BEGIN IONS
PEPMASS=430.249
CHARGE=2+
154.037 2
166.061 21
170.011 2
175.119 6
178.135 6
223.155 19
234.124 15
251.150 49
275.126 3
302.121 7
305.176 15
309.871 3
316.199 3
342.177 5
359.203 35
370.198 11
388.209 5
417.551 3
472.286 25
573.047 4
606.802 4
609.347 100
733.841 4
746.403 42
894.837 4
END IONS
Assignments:
- 175.119: y1
- 359.203: y3
- 472.286: y4
- 609.347: y5
- 305.176: y5^2+
- 746.403: y6
- 251.150: b2
- 388.209: b3
- 342.177: y3-NH3
- 370.198: b3-H2O
- 223.155: a2
- 275.126: HH internal
Putative IDs: {"IHHIPSR": 0.99}
Modified residues: none; Calculated mass: 858.4824 Da; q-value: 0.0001; From protein: Bcl-2-associated transcription factor 1 (BCLAF1, Q9NYF8); Position in protein: 292-298; Neutral mass: 858.483 Da

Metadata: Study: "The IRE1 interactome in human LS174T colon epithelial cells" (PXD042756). organism=Homo sapiens. Recorded for this sample: strain: LS174T; material: colon epithelial cell line. The sample was digested using trypsin. Analysis was carried out on Q Exactive. Where isotope peaks gave a fragment's charge, it was converted to its singly charged m/z.